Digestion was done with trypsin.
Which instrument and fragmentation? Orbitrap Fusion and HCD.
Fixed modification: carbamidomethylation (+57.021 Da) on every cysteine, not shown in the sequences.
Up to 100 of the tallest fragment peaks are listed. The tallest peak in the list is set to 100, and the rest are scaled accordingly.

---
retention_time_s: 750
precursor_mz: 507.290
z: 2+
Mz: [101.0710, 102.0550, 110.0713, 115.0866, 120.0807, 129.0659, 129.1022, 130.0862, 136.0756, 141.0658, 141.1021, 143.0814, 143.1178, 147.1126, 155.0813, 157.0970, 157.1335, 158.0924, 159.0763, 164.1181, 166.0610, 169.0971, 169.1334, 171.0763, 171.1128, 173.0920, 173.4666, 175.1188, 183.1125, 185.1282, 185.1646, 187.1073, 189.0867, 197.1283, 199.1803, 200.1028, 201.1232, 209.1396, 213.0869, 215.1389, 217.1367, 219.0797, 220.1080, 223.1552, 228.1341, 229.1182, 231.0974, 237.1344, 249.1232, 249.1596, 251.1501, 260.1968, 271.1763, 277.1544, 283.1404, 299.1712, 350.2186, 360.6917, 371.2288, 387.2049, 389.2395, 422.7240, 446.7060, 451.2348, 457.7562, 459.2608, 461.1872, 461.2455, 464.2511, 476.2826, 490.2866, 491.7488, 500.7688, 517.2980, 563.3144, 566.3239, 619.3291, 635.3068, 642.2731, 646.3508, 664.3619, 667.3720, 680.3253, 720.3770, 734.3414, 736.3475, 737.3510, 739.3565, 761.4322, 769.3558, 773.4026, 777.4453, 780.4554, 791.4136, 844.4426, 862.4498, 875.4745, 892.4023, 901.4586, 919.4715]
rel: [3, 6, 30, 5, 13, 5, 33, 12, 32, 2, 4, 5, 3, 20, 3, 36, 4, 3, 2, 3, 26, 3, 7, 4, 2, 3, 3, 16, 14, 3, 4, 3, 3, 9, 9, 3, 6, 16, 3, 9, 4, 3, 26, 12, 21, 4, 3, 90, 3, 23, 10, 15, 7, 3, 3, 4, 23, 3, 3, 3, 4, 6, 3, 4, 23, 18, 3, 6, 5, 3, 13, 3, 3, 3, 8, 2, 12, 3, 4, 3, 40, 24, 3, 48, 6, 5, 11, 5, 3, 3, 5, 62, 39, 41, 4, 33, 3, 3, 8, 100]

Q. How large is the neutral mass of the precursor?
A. 1012.565 Da, i.e. (m/z − 1.00728) × 2.

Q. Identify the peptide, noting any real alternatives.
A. VHITSISTR [very strong, 99%]

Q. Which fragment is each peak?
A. H immonium = 110.07, y1-NH3 = 158.09, y1 = 175.12, a2 = 209.14, b2 = 237.13, b3 = 350.22, y8²⁺ = 457.76, y4-NH3 = 459.26, y4 = 476.28, y5 = 563.31, y6-H2O = 646.35, y6 = 664.36, y7 = 777.45

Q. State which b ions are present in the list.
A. b2 and b3.

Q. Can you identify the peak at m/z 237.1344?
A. The ion observed at m/z 237.1344 is b2. It represents the first 2 residues (VH), charge 1+.

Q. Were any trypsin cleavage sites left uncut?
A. None present.

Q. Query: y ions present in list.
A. y1, y4, y5, y6, y7 and y8.